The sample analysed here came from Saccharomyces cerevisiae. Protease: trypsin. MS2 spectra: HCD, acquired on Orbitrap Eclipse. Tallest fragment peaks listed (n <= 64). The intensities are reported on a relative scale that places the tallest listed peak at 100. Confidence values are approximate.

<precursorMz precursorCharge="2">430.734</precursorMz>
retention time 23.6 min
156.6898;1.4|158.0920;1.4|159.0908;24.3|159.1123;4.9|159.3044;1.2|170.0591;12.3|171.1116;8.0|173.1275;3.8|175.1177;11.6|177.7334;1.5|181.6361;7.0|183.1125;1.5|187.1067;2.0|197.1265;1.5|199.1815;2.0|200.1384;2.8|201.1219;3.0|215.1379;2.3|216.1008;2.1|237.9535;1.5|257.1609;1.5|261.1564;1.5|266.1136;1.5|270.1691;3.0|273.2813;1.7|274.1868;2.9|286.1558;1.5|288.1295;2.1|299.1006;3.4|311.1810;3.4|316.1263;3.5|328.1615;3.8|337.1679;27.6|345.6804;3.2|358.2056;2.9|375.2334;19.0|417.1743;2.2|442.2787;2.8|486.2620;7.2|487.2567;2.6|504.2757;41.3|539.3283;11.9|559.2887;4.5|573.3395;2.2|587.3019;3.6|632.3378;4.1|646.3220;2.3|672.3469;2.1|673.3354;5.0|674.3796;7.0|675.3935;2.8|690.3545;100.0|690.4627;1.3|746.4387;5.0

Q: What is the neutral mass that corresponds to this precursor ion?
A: Multiplying (m/z − 1.00728) by 2 gives a neutral mass of 859.453 Da.

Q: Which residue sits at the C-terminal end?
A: It is arginine (R).

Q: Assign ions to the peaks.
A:
175.1177	y1 +R
274.1868	y2 +V
375.2334	y3 +T
504.2757	y4 +E
690.3545	y5 +W
345.6804	y5++
171.1116	b2 +AV
158.0920	y1-NH3
257.1609	y2-NH3
358.2056	y3-NH3
486.2620	y4-H2O
672.3469	y5-H2O
337.1679	y5-NH3++
173.1275	int. TV-CO
183.1125	int. TV-H2O
201.1219	int. TV
286.1558	int. VW
316.1263	int. WE
417.1743	int. WET
159.0908	W immonium

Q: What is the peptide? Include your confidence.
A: {"AVWETVR": "99%"}

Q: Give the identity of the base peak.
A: What appears at m/z 690.3545 is y5, namely the last 5 residues (WETVR), charge 1+.

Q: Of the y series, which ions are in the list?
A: y1, y2, y3, y4 and y5.

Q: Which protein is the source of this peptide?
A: Long-chain-fatty-acid--CoA ligase 1 (FAA1, P30624), residues 366 to 372 (shared; other genes: 2).

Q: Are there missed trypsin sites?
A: Zero.